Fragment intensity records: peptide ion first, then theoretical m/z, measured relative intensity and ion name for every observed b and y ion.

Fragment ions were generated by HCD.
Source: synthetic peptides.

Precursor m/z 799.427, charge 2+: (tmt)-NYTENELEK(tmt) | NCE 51
344.213 100 b1+
376.276 20 y1+
505.318 7 y2+
507.276 29 b2+
608.324 16 b3+
618.402 3 y3+
737.367 13 b4+
851.410 8 b5+
980.452 2 b6+

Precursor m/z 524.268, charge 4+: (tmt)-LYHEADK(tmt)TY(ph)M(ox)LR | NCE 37
175.119 14 y1+
288.203 3 y2+
322.192 45 b3++
343.254 32 b1+
386.713 35 b4++
422.232 9 b5++
435.238 1 y3+
439.252 6 b7+++
472.934 4 b8+++
479.745 9 b6++
506.318 100 b2+
530.251 3 y10+++
553.944 5 b9+++
568.790 8 y6++
602.956 2 b10+++
626.304 9 y7++
640.651 1 b11+++
643.377 17 b3+
661.823 20 y8++
678.268 2 y4+
726.344 9 y9++
772.419 1 b4+
779.316 2 y5+
958.483 1 b6+

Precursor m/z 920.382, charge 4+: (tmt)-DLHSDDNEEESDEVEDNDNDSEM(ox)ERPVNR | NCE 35
175.119 40 y1+
289.162 7 y2+
298.174 41 b3++
341.690 21 b4++
345.197 61 b1+
399.203 48 b5++
456.717 86 b6++
458.281 83 b2+
485.283 65 y4+
513.738 98 b7++
567.272 22 y9++
578.259 100 b8++
595.340 75 b3+
641.384 11 y5+
642.781 52 b9++
681.807 36 y11++
707.302 28 b10++
796.342 35 y13++
797.399 29 b5+
808.331 31 b12++
853.855 12 y14++
872.853 12 b13++
912.426 33 b6+
918.377 29 y15++
967.911 14 y16++
1026.469 16 b7+
1032.432 11 y17++
1089.946 9 y18++
1133.462 12 y19++
1155.512 17 b8+
1284.554 10 b9+

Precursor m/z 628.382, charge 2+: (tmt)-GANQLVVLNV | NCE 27
232.129 47 y2+
345.213 22 y3+
444.282 8 y4+
600.330 26 b4+
713.414 53 b5+
784.493 2 y7+
812.483 100 b6+
911.551 78 b7+
1024.635 29 b8+

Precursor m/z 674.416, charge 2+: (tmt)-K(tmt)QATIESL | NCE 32
132.102 6 y1+
219.134 9 y2+
348.177 2 y3+
444.289 58 b4++
500.831 39 b5++
565.353 100 b6++
587.428 5 b1+
608.869 40 b7++
715.487 4 b2+
786.524 4 b3+
887.571 7 b4+
1000.656 4 b5+
1129.698 3 b6+

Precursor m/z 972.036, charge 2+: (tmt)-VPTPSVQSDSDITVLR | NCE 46
175.119 87 y1+
288.203 17 y2+
329.239 100 b1+
387.271 13 y3+
426.291 8 b2+
488.319 13 y4+
527.339 18 b3+
601.403 73 y5+
711.424 11 b5+
716.430 5 y6+
803.462 35 y7+
810.492 5 b6+
918.489 4 y8+
938.551 2 b7+
1005.521 7 y9+
1133.580 5 y10+
1232.648 2 y11+
1319.680 3 y12+
1342.669 1 b11+
1416.733 3 y13+
1614.833 2 y15+